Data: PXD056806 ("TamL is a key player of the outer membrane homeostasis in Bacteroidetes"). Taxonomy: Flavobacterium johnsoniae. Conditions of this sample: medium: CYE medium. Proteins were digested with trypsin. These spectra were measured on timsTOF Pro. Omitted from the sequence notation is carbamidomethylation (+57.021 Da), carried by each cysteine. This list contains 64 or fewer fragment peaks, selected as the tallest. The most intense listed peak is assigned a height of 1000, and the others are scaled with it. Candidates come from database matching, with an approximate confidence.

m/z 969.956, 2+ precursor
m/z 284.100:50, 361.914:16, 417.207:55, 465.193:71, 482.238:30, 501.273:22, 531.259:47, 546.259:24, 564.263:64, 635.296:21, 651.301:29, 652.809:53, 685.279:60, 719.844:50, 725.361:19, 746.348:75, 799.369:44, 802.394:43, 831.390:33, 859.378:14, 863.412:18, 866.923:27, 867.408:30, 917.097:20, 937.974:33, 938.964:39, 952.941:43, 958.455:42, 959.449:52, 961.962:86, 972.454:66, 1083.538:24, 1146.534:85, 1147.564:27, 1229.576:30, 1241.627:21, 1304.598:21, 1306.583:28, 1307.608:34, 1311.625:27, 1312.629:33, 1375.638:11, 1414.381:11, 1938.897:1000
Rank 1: STFEVAGTSTVHDWVM[Oxidation]R
Certainty: 0.90
Modifications: oxidation on M16 | Elemental formula: C84H127N23O28S | Monoisotopic mass: 1937.8942 Da | Backbone bonds with an ion: 7 of 16 | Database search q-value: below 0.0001 | Protein's organism: Flavobacterium johnsoniae | Observed mass: 1937.897 Da | Residues whose order the peaks leave open: S1-F3, G7-T8, S9-T10, H12-R17
Explained peaks:
465.193: b(4)
546.259: b(5)-H2O
564.263: b(5)
635.296: b(6)
652.809: y(11)++
802.394: y(14)++
859.378: y(6)
866.923: y(15)-H2O++
867.408: y(15)-NH3++
958.455: y(7)
1146.534: y(9)
1229.576: y(10)-H2O
1304.598: y(11)
1375.638: y(12)
1938.897: parent